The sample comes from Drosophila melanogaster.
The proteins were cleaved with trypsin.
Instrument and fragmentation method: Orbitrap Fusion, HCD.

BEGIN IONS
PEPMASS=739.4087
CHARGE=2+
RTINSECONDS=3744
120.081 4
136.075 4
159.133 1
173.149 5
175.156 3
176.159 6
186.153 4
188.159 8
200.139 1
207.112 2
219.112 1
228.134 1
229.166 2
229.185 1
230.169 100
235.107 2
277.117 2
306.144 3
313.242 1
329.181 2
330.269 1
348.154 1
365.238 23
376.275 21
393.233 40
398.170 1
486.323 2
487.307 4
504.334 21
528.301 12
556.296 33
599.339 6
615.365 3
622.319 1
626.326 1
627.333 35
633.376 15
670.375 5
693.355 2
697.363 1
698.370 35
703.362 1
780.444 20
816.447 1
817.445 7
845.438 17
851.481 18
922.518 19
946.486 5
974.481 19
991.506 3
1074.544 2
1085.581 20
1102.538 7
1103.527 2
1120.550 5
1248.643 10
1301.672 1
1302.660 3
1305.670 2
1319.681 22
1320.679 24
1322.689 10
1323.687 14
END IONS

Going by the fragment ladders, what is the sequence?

The neutral mass calculated from the precursor m/z 739.4087 and charge 2+ is 1476.803 Da.

The y-ion series, read from the C-terminus, with a start of 19.018 (water plus a proton):
y1 376.275: +357.257 = K(+229.16)
y2 504.334: +128.059 = Q
y3 633.376: +129.042 = E
y4 780.444: +147.068 = F
y5 851.481: +71.037 = A
y6 922.518: +71.037 = A
y7 1085.581: +163.063 = Y
Between the last y ion and the whole peptide (MH+): 392.23 = Y with the terminal +229.16

From the N-terminus, the b series, with one proton (1.007) as its origin:
b1 393.233: +392.226 = Y with the terminal +229.16
b2 556.296: +163.063 = Y
b3 627.333: +71.037 = A
b4 698.370: +71.037 = A
b5 845.438: +147.068 = F
b6 974.481: +129.043 = E
b7 1102.538: +128.057 = Q
Whole peptide (MH+, less water) minus the last b ion: 357.26 = K(+229.16)

The matching sequence is (+229.16)-YYAAFEQK(+229.16), which has a calculated mass of 1476.802 Da.

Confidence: 0.99
Peak identities:
* 376.275 = y1
* 504.334 = y2
* 633.376 = y3
* 780.444 = y4
* 851.481 = y5
* 922.518 = y6
* 1085.581 = y7
* 393.233 = b1
* 556.296 = b2
* 627.333 = b3
* 698.370 = b4
* 845.438 = b5
* 974.481 = b6
* 1102.538 = b7
* 486.323 = y2-H2O
* 487.307 = y2-NH3
* 615.365 = y3-H2O
* 365.238 = a1
* 528.301 = a2
* 599.339 = a3
* 670.375 = a4
* 817.445 = a5
* 946.486 = a6
* 1074.544 = a7
* 207.112 = int(YA-CO)
* 219.112 = int(AF)
* 235.107 = int(YA)
* 277.117 = int(FE)
* 306.144 = int(YAA)
* 348.154 = int(AFE)
* 120.081 = imm. F
* 136.075 = imm. Y
* 230.169 = tag ion